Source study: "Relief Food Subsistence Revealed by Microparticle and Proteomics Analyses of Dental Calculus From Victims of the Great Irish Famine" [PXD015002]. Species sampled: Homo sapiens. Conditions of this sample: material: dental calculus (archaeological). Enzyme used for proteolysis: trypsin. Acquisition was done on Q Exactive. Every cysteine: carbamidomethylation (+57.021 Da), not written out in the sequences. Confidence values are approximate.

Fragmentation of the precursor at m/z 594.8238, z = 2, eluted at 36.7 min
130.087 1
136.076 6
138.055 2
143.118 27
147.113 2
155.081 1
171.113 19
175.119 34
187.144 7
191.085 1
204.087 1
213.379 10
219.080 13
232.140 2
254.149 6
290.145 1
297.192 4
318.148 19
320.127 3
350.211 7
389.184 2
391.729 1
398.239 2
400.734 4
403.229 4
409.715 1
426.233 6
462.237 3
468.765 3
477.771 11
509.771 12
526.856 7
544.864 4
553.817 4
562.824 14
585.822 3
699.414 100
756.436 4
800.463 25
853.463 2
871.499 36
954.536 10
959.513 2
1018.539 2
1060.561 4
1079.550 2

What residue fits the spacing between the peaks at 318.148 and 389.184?
That is a gap of 71.036, so it matches alanine (A) (residue mass 71.037).

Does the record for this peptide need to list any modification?
Yes, the following: oxidation on M3 and deamidation on N10.

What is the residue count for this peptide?
Peptide length = 11 residues.

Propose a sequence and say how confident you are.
{"GLM(+15.99)ATPAKLN(+0.98)R": "99%"}

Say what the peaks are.
* 699.414 = y6+
* 871.499 = y8+
* 175.119 = y1+
* 143.118 = a2+
* 800.463 = y7+
* 318.148 = b3+
* 171.113 = b2+
* 562.824 = precursor-CH4SO++
* 219.080 = int(M(+15.99)A)
* 509.771 = y9++
* 477.771 = y9-CH4SO++
* 954.536 = y9-CH4SO+
* 350.211 = y6++
* 254.149 = b3-CH4SO+
* 426.233 = b5-CH4SO+
* 297.192 = int(PAK)
* 400.734 = y7++
* 403.229 = y3+
* 320.127 = int(M(+15.99)AT)
* 585.822 = precursor-H2O++
* 1018.539 = y9+
* 389.184 = b4+
* 398.239 = int(TPAK)
* 391.729 = y7-H2O++
* 191.085 = int(M(+15.99)A-CO)
* 290.145 = y2+

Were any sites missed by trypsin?
The missed-cleavage count is 1, with no cut after K8.

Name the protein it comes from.
Eosinophil peroxidase (EPX, P11678), residues 521 to 531; it is shared, with other genes numbering 1.

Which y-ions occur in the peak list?
y1, y2, y3, y6, y7, y8 and y9.